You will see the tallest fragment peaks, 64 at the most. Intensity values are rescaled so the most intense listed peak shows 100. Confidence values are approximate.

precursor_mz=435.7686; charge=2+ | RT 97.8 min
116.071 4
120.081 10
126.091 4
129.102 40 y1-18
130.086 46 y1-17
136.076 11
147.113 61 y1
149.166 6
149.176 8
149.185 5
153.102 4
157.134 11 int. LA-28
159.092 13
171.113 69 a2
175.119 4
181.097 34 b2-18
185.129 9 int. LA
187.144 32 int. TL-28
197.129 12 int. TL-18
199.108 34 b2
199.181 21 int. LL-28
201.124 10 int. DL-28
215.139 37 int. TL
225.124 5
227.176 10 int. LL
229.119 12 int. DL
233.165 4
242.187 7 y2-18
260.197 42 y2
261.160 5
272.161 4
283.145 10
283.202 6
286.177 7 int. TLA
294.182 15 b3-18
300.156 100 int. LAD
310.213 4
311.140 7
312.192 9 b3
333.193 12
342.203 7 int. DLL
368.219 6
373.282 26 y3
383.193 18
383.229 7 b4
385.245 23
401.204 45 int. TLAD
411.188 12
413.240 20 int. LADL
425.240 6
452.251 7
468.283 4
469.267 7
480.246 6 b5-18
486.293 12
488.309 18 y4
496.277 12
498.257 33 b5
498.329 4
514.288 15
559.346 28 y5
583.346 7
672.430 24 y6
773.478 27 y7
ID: PTLADLLK, probability 99%
Intensity explained: 77%
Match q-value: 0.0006
Taxon: Fusobacterium nucleatum
Neutral mass: 869.523 Da
Peptide ends: one end was not made by the enzyme
Order taken from the database: none

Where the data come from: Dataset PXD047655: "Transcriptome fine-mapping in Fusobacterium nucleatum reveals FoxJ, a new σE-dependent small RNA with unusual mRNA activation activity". Taxon: Fusobacterium nucleatum subsp. nucleatum ATCC 23726. Experimental condition: strain: ATCC 23726; material: cells; genome: NZ_CP028109.1. The digestion used trypsin. Mass spectrometer Orbitrap Fusion, fragmentation HCD.